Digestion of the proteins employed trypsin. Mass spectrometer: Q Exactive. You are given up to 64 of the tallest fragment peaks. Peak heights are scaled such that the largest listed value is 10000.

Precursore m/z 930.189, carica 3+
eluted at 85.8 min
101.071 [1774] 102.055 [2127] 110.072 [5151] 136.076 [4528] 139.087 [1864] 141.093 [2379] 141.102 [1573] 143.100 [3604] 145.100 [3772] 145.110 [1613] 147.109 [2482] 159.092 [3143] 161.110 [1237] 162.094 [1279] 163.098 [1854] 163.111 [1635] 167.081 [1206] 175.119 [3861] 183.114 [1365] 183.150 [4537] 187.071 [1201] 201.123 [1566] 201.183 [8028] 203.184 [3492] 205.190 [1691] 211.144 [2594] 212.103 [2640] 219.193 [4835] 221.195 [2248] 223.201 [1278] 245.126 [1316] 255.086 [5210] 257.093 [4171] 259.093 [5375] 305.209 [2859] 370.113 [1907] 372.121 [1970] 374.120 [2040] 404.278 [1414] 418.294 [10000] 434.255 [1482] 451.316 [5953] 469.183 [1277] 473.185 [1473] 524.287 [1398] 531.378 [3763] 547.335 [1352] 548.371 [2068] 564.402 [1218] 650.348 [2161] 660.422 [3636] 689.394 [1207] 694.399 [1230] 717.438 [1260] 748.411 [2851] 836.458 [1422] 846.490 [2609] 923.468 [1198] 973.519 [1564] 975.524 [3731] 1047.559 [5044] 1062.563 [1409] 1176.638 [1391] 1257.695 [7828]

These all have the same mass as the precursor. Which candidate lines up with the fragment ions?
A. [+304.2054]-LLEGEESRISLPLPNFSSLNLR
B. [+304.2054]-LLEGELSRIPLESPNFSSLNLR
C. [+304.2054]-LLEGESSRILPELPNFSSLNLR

Answer: A
Matches (b and y ions) = 13 for A, 10 for B and 11 for C.

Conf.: 99%
Fragment assignments: 175.12 (y1), 689.39 (y6), 836.46 (y7), 1047.56 (y9), 524.29 (y9^2+), 1257.70 (y11), 418.29 (b1), 531.38 (b2), 660.42 (b3), 717.44 (b4), 846.49 (b5), 975.52 (b6), 1062.56 (b7), 102.06 (imm. E)